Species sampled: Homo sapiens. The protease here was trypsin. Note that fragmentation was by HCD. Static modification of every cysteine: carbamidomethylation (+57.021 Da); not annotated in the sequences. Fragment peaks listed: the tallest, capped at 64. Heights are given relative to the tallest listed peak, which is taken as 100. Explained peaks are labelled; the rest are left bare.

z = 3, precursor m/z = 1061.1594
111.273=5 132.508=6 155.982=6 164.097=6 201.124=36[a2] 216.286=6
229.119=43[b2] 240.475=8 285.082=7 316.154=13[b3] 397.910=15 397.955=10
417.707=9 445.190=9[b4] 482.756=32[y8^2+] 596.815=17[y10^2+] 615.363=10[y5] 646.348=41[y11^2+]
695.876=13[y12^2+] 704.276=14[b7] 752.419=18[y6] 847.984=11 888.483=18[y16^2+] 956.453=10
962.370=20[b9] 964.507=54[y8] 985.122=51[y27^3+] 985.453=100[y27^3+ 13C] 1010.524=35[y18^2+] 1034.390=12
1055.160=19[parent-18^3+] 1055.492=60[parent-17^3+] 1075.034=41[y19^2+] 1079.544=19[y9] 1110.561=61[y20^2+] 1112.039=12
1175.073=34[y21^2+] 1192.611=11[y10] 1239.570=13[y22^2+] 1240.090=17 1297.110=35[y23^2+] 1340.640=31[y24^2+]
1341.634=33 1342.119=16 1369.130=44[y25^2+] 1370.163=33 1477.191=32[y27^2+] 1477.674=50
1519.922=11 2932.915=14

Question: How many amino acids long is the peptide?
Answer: It has 29 residues.

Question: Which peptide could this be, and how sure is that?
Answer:
* VESEGSDEEAEDEGSQLVVLDPDHPLMVR: firm, 99%